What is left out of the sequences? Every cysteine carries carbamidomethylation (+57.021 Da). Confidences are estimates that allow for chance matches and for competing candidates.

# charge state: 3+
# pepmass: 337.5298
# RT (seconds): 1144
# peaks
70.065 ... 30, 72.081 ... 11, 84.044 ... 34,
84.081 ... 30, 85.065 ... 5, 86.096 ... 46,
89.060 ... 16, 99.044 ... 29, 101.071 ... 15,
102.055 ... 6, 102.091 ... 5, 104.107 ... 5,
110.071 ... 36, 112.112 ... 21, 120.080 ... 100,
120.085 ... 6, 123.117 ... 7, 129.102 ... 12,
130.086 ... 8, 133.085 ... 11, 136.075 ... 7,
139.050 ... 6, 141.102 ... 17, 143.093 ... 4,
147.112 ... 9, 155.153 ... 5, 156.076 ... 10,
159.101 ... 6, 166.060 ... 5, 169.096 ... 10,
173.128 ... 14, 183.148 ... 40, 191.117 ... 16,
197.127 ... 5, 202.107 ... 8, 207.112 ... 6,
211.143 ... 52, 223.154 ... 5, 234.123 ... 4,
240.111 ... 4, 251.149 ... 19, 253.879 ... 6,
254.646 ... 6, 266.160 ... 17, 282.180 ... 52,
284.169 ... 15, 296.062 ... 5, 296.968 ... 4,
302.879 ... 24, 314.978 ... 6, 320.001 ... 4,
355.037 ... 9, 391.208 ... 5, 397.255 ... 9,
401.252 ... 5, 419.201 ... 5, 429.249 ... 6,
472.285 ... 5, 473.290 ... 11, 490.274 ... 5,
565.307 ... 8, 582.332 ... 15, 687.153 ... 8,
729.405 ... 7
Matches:
1. (+26.02)-LAAFGQLHK	0.85
2. anything else	0.15
Modifications: an acetaldehyde adduct on the N-terminus
Mass error: -3.3 ppm
Intensity explained: 62%
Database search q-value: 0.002
Protein match: Interleukin enhancer-binding factor 3 (Ilf3, Q9Z1X4)
Precursor neutral mass: 1009.568 Da
Annotation:
- 120.080: imm(F)
- 211.143: b(2)
- 282.180: b(3)
- 86.096: imm(L/I)
- 183.148: a(2)
- 110.071: imm(H)
- 84.044: imm(Q-NH3)
- 84.081: imm(K-NH3)
- 112.112: a(1)
- 251.149: int(LH)
- 266.160: y(2)-H2O
- 582.332: y(5)
- 284.169: y(2)
- 101.071: imm(Q)
- 129.102: y(1)-H2O
- 147.112: y(1)
- 397.255: y(3)
- 565.307: y(5)-NH3
- 130.086: y(1)-NH3
- 729.405: y(6)
- 429.249: b(4)
- 254.646: y(4)-NH3(2+)
- 223.154: int(LH-CO)
- 401.252: a(4)

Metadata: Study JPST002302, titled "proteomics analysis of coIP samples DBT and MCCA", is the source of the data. The sample was taken from Mus musculus. Recorded for this sample: genotype: wild type; treatment: anti-DBT antibody pull-down. The enzyme used for digestion was trypsin. The peptide ions were fragmented by HCD; the mass spectrometer was Q Exactive.